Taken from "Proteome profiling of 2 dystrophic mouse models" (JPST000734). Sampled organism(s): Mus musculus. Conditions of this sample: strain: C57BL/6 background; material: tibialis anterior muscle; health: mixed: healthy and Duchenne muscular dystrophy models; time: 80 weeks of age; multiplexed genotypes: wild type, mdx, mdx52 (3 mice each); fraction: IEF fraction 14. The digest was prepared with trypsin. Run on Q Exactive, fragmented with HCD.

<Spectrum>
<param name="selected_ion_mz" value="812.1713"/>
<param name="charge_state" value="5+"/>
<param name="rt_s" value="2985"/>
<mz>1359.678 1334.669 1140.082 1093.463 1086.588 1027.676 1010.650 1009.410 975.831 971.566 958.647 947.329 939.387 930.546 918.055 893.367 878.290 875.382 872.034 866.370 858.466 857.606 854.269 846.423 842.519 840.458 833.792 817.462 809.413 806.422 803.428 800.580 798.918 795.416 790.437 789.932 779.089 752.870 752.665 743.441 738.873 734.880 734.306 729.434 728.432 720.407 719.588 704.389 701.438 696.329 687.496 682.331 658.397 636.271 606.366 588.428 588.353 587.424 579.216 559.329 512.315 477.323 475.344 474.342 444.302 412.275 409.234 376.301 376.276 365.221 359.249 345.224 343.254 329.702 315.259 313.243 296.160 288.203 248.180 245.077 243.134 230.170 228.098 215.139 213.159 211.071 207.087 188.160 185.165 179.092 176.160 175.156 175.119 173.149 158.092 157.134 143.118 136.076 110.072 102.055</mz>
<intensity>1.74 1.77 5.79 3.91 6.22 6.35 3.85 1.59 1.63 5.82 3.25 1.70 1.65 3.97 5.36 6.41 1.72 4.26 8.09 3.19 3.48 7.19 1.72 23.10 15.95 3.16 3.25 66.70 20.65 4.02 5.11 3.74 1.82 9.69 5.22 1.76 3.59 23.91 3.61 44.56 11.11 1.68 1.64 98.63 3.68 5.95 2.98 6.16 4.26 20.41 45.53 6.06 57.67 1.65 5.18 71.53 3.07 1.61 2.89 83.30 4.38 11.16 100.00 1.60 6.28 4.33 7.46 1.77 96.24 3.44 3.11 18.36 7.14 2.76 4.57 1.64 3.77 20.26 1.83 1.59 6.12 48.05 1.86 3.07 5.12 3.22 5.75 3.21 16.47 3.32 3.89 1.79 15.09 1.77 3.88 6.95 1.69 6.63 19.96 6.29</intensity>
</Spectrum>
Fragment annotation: b1 +(+229.16)-L (343.254), b2 +T (444.302), b3 +D (559.329), b4 +V (658.397), b5 +A (729.434), b6 +I (842.519), b7 +E (971.566), b8 +D (1086.588), b11 +SGE (1359.678), a1 (315.259), a5 (701.438), imm. E (102.055), imm. H (110.072), imm. Y (136.076), tag ion (230.170)
Peptide: (+229.16)-LTDVAIEDSGEYMC(+57.02)EAQNEAGSDHC(+57.02)TGIVIVK(+100.02)ES (prob. 40%)
Measured neutral mass: 4055.820 Da